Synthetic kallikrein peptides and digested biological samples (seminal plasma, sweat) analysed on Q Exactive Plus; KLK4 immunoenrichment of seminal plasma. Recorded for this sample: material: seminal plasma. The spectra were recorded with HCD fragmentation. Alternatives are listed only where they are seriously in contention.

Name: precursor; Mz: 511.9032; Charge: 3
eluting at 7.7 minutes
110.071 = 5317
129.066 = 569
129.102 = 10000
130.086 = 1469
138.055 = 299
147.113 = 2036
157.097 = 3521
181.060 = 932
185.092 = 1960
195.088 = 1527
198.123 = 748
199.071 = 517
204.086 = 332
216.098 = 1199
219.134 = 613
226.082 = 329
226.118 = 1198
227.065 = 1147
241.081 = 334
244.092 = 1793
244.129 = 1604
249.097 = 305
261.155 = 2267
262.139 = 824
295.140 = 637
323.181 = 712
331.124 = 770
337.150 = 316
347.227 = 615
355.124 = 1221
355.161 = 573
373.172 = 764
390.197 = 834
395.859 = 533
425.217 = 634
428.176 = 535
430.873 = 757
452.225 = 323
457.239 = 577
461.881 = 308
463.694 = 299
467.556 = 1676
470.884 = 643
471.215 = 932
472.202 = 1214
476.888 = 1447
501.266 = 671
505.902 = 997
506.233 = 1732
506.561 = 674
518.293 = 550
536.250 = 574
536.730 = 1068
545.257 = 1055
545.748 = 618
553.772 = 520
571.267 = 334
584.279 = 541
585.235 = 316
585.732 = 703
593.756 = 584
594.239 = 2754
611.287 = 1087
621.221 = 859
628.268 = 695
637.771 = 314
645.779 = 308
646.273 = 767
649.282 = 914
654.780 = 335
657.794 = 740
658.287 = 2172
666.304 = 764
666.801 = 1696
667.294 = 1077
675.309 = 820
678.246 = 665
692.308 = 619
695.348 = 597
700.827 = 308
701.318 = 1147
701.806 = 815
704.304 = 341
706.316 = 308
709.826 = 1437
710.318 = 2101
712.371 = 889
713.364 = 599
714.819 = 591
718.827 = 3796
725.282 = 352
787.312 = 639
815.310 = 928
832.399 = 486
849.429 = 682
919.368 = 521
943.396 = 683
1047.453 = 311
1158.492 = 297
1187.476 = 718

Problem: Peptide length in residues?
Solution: Residues: 13.

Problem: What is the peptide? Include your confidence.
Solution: PSQDQEHGHKENK (0.90)

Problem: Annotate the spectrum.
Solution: imm H 110.071; y1-H2O 129.102; y1-NH3 130.086; y1 147.113; a2 157.097; b2 185.092; internal HG 195.088; internal SQ 216.098; internal QD 244.092; y2-NH3 244.129; y2 261.155; b3-H2O 295.140; internal GHK 323.181; internal SQD 331.124; y3-NH3 373.172; y3 390.197; y7^2+ 425.217; b4 428.176; internal GHKE 452.225; y4-NH3 501.266; precursor-H2O^3+ 505.902; precursor-NH3^3+ 506.233; y4 518.293; y9-NH3^2+ 545.257; y9^2+ 553.772; y10^2+ 611.287; b11-H2O^2+ 628.268; y11-H2O^2+ 666.304; y11-NH3^2+ 666.801; y11^2+ 675.309; y6-NH3 695.348; y12-H2O^2+ 709.826; y12-NH3^2+ 710.318; y6 712.371; y12^2+ 718.827; y7-NH3 832.399; y7 849.429

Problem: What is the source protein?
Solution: Semenogelin-2 (SEMG2, Q02383), residues 453 to 465.

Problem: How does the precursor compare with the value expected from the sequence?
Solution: Theory gives m/z 511.9062; the error is then -5.9 ppm.